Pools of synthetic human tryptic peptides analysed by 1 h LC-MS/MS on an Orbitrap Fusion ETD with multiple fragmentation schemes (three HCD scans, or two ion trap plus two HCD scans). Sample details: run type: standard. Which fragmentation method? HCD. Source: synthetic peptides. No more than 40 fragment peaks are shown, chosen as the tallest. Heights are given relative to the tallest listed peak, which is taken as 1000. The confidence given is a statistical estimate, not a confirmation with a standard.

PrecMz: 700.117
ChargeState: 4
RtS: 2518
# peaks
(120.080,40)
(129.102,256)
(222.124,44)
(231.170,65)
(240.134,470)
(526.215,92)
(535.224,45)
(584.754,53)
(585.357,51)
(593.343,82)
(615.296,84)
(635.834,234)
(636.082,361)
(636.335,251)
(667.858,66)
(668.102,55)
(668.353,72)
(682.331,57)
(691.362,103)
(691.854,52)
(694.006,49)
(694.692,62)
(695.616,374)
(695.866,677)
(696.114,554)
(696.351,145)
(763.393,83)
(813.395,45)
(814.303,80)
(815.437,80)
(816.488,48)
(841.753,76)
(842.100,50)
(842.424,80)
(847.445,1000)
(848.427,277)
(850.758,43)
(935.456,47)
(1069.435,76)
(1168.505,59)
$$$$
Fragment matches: 129.102 [y1-H2O]; 240.134 [b2-H2O]; 635.834 [y21^4+]; 636.082 [y21^4+ iso1]; 636.335 [y21^4+ iso2]; 667.858 [y22^4+]; 695.616 [p-H2O^4+]; 695.866 [p-NH3^4+]; 696.114 [p-NH3^4+ iso1]; 816.488 [y7]; 847.445 [y21^3+]
What it could be:
* EKPGVYTNVC[+57.0215]RYTNWIQKTIQAK - 0.60
Measured neutral mass: 2796.439 Da